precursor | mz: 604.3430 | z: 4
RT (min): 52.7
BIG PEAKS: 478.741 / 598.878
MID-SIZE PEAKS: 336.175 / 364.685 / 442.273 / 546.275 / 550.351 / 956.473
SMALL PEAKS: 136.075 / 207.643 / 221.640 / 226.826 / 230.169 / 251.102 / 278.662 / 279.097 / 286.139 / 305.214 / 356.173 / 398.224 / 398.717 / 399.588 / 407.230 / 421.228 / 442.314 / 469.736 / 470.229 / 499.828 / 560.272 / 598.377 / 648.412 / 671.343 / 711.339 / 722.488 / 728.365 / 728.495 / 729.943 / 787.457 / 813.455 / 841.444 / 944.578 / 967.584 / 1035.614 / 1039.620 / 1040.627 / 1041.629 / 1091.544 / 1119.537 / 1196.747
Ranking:
1) [TMTpro]-HNDGLDYVPTDK[TMTpro]K[TMTpro], probability 99%
Molecular formula: C89[13C]21H175N21[15N]6O32; Precursor mass error: +0.2 ppm; Matched intensity: 84%; Neutral mass: 2413.343 Da; Stretches of unproven order: none
Fragment annotation: 442.314 -> y2^2, 499.828 -> y3^2, 550.351 -> y4^2, 1196.747 -> y5, 598.878 -> y5^2, 399.588 -> y5^3, 648.412 -> y6^2, 729.943 -> y7^2, 787.457 -> y8^2, 442.273 -> b1, 221.640 -> b1^2, 278.662 -> b2^2, 671.343 -> b3, 336.175 -> b3^2, 728.365 -> b4, 364.685 -> b4^2, 841.444 -> b5, 421.228 -> b5^2, 956.473 -> b6, 478.741 -> b6^2, 1119.537 -> b7, 560.272 -> b7^2, 711.339 -> b4-NH3, 356.173 -> b4-NH3^2, 469.736 -> b6-H2O^2, 470.229 -> b6-NH3^2, 813.455 -> a5, 1091.544 -> a7, 251.102 -> internal DY-CO, 279.097 -> internal DY, 286.139 -> internal DGL, 136.075 -> immonium Y, 305.214 -> intact tag

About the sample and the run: The protease used was trypsin. Acquisition instrument: Orbitrap Fusion Lumos.